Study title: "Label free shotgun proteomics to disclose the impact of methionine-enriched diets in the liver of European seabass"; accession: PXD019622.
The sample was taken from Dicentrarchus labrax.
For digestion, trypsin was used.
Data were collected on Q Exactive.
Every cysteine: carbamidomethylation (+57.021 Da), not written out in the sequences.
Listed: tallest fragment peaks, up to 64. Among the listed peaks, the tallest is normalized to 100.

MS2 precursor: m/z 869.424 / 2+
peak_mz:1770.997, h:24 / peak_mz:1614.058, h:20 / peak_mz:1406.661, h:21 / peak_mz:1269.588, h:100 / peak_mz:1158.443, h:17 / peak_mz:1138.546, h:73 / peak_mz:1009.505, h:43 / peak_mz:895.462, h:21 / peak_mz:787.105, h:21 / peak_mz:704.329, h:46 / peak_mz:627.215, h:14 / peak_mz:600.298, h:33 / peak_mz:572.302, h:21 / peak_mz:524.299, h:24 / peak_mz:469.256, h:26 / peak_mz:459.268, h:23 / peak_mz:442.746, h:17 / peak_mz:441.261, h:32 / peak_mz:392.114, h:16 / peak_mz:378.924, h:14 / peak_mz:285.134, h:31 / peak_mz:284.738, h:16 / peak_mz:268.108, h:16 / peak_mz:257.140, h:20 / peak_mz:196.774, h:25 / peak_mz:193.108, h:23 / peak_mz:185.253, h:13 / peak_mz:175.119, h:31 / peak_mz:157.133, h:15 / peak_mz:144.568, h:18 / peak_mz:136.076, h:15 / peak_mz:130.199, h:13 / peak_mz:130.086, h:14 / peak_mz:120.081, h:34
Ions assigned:
175.12,y1
459.27,y4
895.46,y8
1009.51,y9
1138.55,y10
1269.59,y11
469.26,b4
600.30,b5
157.13,a2
441.26,a4
572.30,a5
257.14,internal FH-CO
285.13,internal FH
120.08,F immonium
136.08,Y immonium
Candidates:
1) ALFHMENSYSVANVR (near certain)
Mods: none
Chemical formula: C76H116N22O23S
Share of listed intensity explained: 58%
Bonds covered: 6 of 14
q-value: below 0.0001